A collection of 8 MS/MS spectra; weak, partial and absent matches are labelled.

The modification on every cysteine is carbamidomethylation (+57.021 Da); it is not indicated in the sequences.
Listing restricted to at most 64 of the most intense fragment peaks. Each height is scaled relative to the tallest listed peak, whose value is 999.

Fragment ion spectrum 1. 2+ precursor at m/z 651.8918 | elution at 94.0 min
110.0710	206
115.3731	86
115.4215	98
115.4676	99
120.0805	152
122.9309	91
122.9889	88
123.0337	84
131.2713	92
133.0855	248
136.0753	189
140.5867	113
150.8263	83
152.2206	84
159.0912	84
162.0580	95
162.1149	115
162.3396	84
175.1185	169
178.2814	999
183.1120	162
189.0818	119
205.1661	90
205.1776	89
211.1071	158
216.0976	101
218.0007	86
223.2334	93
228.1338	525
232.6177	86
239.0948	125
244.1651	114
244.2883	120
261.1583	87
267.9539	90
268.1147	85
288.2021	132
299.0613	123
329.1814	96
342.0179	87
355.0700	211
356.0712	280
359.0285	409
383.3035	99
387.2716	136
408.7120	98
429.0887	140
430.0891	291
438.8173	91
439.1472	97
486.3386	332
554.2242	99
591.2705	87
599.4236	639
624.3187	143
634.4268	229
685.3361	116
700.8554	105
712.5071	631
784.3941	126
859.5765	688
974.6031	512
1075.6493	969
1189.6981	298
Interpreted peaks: immonium F 120.0805; y1 175.1185; b2-NH3 211.1071; internal NT 216.0976; b2 228.1338; internal FL 261.1583; y2 288.2021; b3 329.1814; y3 387.2716; y4 486.3386; b5 591.2705; y5 599.4236; y6 712.5071; y7 859.5765; y8 974.6031; y9 1075.6493; y10 1189.6981
Best hit: INTDFLLVVLR
How sure: 99%
Mass error: -1.3 ppm; Observed mass: 1301.769 Da; Cleavage: one end was not made by the enzyme

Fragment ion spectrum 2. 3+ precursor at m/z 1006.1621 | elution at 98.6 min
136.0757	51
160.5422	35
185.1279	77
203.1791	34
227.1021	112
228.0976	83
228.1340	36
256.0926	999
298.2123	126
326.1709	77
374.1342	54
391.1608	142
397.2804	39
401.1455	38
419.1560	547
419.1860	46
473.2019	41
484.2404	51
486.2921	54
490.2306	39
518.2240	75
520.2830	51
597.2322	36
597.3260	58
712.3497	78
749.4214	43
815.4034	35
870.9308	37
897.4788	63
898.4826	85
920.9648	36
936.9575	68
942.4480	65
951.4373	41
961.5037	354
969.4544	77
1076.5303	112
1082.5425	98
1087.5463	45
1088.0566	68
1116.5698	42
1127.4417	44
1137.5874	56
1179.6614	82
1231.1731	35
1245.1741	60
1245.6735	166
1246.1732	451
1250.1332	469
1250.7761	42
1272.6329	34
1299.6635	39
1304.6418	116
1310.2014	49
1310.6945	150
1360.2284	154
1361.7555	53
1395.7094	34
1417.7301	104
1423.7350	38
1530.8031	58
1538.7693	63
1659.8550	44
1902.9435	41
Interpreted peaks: immonium Y 136.0757; internal AL 185.1279; internal PE 227.1021; a2 228.0976; b2 256.0926; internal VPE 326.1709; a3 391.1608; b3-H2O 401.1455; b3 419.1560; internal PEVSA 484.2404; a4 490.2306; b4 518.2240; y4 520.2830; internal PEVSAL 597.3260; y6 749.4214; y8 961.5037; y9 1076.5303; y19^2 1087.5463; y19^2+i 1088.0566; y22^2 1250.1332; y23^2 1299.6635; y11 1304.6418; y12 1417.7301; y13 1530.8031; y14 1659.8550; y16 1902.9435
Best hit: (+26)-DNYVPEVSALDQEIIEVDPDTKEMLK
How sure: 80%
Observed mass: 3015.464 Da

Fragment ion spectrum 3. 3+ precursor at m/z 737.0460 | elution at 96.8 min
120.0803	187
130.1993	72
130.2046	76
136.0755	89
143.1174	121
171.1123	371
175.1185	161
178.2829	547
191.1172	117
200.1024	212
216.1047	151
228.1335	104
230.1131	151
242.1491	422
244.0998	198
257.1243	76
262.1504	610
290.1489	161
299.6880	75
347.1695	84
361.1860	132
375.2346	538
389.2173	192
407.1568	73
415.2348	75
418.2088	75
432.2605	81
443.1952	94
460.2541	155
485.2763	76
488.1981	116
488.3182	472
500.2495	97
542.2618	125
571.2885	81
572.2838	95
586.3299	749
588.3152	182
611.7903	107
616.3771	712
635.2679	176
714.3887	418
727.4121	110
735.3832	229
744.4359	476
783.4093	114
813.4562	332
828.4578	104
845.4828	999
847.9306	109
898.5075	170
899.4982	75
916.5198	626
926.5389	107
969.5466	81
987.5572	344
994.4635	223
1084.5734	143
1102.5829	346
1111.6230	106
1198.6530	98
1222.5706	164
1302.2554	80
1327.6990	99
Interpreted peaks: immonium F 120.0803; a2 143.1174; b2 171.1123; y1 175.1185; internal AQ 200.1024; internal TQ 230.1131; b3 242.1491; internal QQ 257.1243; y2 262.1504; internal AAF 290.1489; y5-H2O^2 299.6880; internal FAQ 347.1695; internal AAFA 361.1860; y3 375.2346; b4 389.2173; internal FGSD 407.1568; internal AFAQ 418.2088; a5 432.2605; b5 460.2541; y9-H2O^2 485.2763; y4 488.3182; b6-NH3 571.2885; b6 588.3152; y5 616.3771; y6-NH3 727.4121; b7 735.3832; y6 744.4359; y7-NH3 828.4578; y7 845.4828; y8-H2O 898.5075; y8-NH3 899.4982; y8 916.5198; y9-H2O 969.5466; y9 987.5572; b10 994.4635; y10-H2O 1084.5734; y10 1102.5829; b12 1222.5706
Best hit: VAAFAQFGSDLDAATQQLLSR
How sure: 99%
Mass error: -0.6 ppm; Observed mass: 2208.116 Da; Cleavage: one end was not made by the enzyme

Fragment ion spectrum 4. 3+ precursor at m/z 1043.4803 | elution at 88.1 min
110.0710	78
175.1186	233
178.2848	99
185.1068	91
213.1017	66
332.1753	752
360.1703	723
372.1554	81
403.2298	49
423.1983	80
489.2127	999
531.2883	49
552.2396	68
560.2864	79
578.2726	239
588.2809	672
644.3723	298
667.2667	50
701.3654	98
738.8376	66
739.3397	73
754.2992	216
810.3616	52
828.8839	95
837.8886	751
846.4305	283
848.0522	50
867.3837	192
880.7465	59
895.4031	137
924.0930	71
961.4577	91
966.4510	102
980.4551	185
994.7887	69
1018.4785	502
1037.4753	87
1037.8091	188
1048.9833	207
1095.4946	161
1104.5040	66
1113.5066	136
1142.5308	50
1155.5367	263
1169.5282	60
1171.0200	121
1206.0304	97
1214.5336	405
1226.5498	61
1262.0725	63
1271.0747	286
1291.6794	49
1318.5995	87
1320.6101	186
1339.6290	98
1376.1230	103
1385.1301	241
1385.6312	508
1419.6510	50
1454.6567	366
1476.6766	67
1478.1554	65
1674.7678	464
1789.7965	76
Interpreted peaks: immonium H 110.0710; y1 175.1186; a2 332.1753; b2 360.1703; y3 403.2298; internal HGID 423.1983; b3 489.2127; y4 531.2883; a4 560.2864; y10^2 578.2726; b4 588.2809; y5 644.3723; b5 701.3654; y13^2 738.8376; y13^2+i 739.3397; y15-H2O^2 828.8839; y15^2 837.8886; y7 846.4305; y24^3 880.7465; y16^2 895.4031; y8 961.4577; y18^2 980.4551; y9 1018.4785; p-H2O^3 1037.4753; p-NH3^3 1037.8091; y19^2 1048.9833; y20-H2O^2 1104.5040; y20^2 1113.5066; y10 1155.5367; b9 1169.5282; y21^2 1171.0200; y22-NH3^2 1206.0304; y22^2 1214.5336; b10 1226.5498; y23-H2O^2 1262.0725; y23^2 1271.0747; y11 1318.5995; y24^2 1320.6101; b11 1339.6290; y25-H2O^2 1376.1230; y25^2 1385.1301; y25^2+i 1385.6312; y12 1419.6510; b12 1454.6567; y13 1476.6766; y15 1674.7678; y16 1789.7965
Best hit: (+26)-FWEVISDEHGIDPTGTYHGDSDLQLDR
How sure: 75%
Observed mass: 3127.419 Da

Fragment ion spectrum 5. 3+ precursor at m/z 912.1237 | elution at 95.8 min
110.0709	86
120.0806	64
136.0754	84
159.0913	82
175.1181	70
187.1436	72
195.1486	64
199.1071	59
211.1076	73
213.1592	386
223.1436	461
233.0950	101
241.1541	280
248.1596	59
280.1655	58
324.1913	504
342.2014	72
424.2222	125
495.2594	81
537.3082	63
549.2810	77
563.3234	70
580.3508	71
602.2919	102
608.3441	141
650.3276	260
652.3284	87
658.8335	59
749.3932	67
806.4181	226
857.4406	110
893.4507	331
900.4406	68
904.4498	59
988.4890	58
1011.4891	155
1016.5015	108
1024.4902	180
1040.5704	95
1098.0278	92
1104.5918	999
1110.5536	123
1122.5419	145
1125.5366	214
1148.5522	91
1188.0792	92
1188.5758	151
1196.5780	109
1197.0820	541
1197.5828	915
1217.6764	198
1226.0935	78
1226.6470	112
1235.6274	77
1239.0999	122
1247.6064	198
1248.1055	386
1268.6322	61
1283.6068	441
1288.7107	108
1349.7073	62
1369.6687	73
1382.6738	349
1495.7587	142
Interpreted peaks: immonium H 110.0709; immonium Y 136.0754; y1 175.1181; internal TP 199.1071; a2 213.1592; b2-H2O 223.1436; internal TM 233.0950; b2 241.1541; b3-H2O 324.1913; b3 342.2014; y4 549.2810; y5 650.3276; y6 749.3932; y7 806.4181; y8 893.4507; b9 988.4890; y19^2 1016.5015; y9 1024.4902; y20^2 1098.0278; y10 1125.5366; y21^2 1148.5522; y22-H2O^2 1188.0792; y22-NH3^2 1188.5758; y11 1196.5780; y22^2 1197.0820; y22^2+i 1197.5828; y23-NH3^2 1239.0999; y23^2 1247.6064; y23^2+i 1248.1055; y12 1283.6068; y13 1382.6738; y14 1495.7587
Best hit: (+26)-LTTPTYGDLNHLVSATMSGVTTCLR
How sure: 90%
Mass error: +1.0 ppm; Observed mass: 2733.349 Da

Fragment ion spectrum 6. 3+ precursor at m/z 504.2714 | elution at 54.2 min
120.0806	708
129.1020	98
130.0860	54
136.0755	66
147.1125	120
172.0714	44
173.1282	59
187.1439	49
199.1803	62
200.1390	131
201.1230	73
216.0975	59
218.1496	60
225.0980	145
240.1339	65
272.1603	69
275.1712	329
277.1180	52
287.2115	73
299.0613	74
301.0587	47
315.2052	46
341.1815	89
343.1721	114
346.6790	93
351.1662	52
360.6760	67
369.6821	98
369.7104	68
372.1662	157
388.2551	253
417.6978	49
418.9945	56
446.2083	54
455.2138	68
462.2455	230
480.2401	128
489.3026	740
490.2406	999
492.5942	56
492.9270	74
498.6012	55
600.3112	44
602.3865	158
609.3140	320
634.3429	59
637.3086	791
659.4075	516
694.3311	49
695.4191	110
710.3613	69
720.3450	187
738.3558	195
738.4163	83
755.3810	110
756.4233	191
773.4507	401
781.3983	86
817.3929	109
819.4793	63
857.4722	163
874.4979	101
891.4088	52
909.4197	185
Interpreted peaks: immonium F 120.0806; y1-H2O 129.1020; y1-NH3 130.0860; y1 147.1125; internal NG 172.0714; y2-H2O 200.1390; y2-NH3 201.1230; internal TN 216.0975; y2 218.1496; internal GLT 272.1603; y3 275.1712; b3 343.1721; b6-H2O^2 360.6760; b6^2 369.6821; y4 388.2551; b7-H2O^2 417.6978; b8-H2O^2 446.2083; b8^2 455.2138; a4 462.2455; y5 489.3026; b4 490.2406; p-NH3^3 498.6012; y6 602.3865; a5 609.3140; b5 637.3086; y7 659.4075; a6 710.3613; b6-H2O 720.3450; b6 738.3558; y8-NH3 756.4233; y8 773.4507; y9-NH3 857.4722; y9 874.4979; b8-H2O 891.4088; b8 909.4197
Best hit: REGFFTNGLTLGAK
How sure: 99%
Mass error: -1.1 ppm; Observed mass: 1509.792 Da; Cleavage: one end was not made by the enzyme

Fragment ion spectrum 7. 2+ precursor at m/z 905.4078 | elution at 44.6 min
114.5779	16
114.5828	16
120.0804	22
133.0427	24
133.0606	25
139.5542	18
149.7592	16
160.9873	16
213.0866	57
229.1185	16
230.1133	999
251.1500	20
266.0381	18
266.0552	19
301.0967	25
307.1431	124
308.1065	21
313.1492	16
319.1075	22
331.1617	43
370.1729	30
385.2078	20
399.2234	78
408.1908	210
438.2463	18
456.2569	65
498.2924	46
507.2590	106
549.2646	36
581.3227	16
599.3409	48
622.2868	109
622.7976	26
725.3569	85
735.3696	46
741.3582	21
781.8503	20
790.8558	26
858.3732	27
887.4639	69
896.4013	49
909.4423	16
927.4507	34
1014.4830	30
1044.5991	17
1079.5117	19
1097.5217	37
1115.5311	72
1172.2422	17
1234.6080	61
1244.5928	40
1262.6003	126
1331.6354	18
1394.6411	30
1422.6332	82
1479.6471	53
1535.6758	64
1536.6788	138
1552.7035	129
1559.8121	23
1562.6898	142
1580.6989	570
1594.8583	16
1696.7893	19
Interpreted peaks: immonium F 120.0804; immonium C(cam) 133.0427; y1 133.0606; y2-NH3 213.0866; y2 230.1133; internal CGT-H2O 301.0967; internal FC 308.1065; y3-H2O 313.1492; internal CGT 319.1075; y3 331.1617; y4-H2O 370.1729; b4-H2O 438.2463; b4 456.2569; b11-H2O^2 549.2646; b12-H2O^2 622.7976; b7 725.3569; b15-H2O^2 781.8503; b15^2 790.8558; p-H2O^2 896.4013; b9-H2O 909.4423; b9 927.4507; b10 1014.4830; b11-H2O 1097.5217; b11 1115.5311; a12 1234.6080; b12-H2O 1244.5928; b12 1262.6003; a13 1394.6411; b13 1422.6332; b14 1479.6471; a15 1552.7035; b15-H2O 1562.6898; b15 1580.6989
Best hit: EGLRPGDTTSTFCGTPN
How sure: 99%
Mass error: +0.6 ppm; Observed mass: 1808.801 Da; Cleavage: one end was not made by the enzyme

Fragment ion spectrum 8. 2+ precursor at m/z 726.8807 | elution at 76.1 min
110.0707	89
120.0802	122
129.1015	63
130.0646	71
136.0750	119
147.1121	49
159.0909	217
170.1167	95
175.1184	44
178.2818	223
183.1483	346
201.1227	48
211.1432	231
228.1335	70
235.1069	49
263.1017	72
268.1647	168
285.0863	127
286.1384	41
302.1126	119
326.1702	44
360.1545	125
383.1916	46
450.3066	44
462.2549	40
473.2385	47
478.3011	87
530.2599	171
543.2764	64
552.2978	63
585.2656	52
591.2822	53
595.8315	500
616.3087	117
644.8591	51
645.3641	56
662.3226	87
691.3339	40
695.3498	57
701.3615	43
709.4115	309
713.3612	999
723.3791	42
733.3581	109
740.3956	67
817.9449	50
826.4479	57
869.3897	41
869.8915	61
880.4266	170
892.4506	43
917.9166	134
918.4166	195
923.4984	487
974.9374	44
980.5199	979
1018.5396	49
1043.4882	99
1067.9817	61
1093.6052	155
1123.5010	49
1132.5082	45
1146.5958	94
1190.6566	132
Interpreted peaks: immonium F 120.0802; y1-H2O 129.1015; y1 147.1121; immonium W 159.0909; internal PL-CO 183.1483; internal PL 211.1432; a2 235.1069; b2 263.1017; internal PLG 268.1647; internal DPL 326.1702; b3 360.1545; internal DPLG 383.1916; y8^2 462.2549; b4 473.2385; internal PLGPL 478.3011; b5 530.2599; y11^2 595.8315; y5 616.3087; y6-H2O 695.3498; y6 713.3612; b7 740.3956; y7 826.4479; y8 923.4984; y9 980.5199; y10 1093.6052; y11 1190.6566
Best hit: FDPLGPLPPGWEK
How sure: 99%
Mass error: +1.3 ppm; Observed mass: 1451.747 Da; Cleavage: one end was not made by the enzyme

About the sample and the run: Source organism: Homo sapiens. The sample: strain: U2OS; material: cells; genotype: overexpression of TMEM55B-GFP; extract: GFP immunoprecipitation, gel bands. Peptides were generated by digestion with trypsin. Fragmentation by HCD; spectra measured on Orbitrap Fusion Lumos.